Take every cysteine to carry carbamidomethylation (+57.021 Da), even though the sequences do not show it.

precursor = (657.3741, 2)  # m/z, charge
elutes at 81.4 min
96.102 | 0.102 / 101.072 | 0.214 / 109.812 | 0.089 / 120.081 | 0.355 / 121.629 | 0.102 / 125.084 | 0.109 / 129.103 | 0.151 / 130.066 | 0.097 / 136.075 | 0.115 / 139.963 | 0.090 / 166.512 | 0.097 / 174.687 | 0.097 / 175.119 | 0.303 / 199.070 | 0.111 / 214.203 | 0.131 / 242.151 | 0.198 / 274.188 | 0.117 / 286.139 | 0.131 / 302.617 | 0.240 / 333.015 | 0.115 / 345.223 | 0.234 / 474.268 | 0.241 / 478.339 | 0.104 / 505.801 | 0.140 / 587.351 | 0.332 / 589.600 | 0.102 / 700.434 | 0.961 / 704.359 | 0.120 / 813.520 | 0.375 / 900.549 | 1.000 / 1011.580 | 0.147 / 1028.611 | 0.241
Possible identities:
- GDLQSILLEAVR (99%)
Modifications: none
Molecular formula: C57H100N16O19
Monoisotopic mass: 1312.7351 Da
Precursor error: -1.1 ppm
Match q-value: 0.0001
Protein's organism: Aspergillus brasiliensis
Precursor neutral mass: 1312.734 Da
Stretches of unproven order: G1-L3
Assignments:
96.102 | 0.102 = ? / 101.072 | 0.214 = immonium Q / 109.812 | 0.089 = ? / 120.081 | 0.355 = ? / 121.629 | 0.102 = ? / 125.084 | 0.109 = ? / 129.103 | 0.151 = ? / 130.066 | 0.097 = ? / 136.075 | 0.115 = ? / 139.963 | 0.090 = ? / 166.512 | 0.097 = ? / 174.687 | 0.097 = ? / 175.119 | 0.303 = y1 / 199.070 | 0.111 = ? / 214.203 | 0.131 = ? / 242.151 | 0.198 = int(LQ) / 274.188 | 0.117 = y2 / 286.139 | 0.131 = b3 / 302.617 | 0.240 = ? / 333.015 | 0.115 = ? / 345.223 | 0.234 = y3 / 474.268 | 0.241 = y4 / 478.339 | 0.104 = ? / 505.801 | 0.140 = y9-18^2 / 587.351 | 0.332 = y5 / 589.600 | 0.102 = ? / 700.434 | 0.961 = y6 / 704.359 | 0.120 = ? / 813.520 | 0.375 = y7 / 900.549 | 1.000 = y8 / 1011.580 | 0.147 = y9-17 / 1028.611 | 0.241 = y9

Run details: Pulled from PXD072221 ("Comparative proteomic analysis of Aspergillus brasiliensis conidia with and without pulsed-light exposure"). Species sampled: Aspergillus brasiliensis CBS 101740. Proteins were digested with trypsin. The experiment used Q Exactive HF as its mass spectrometer.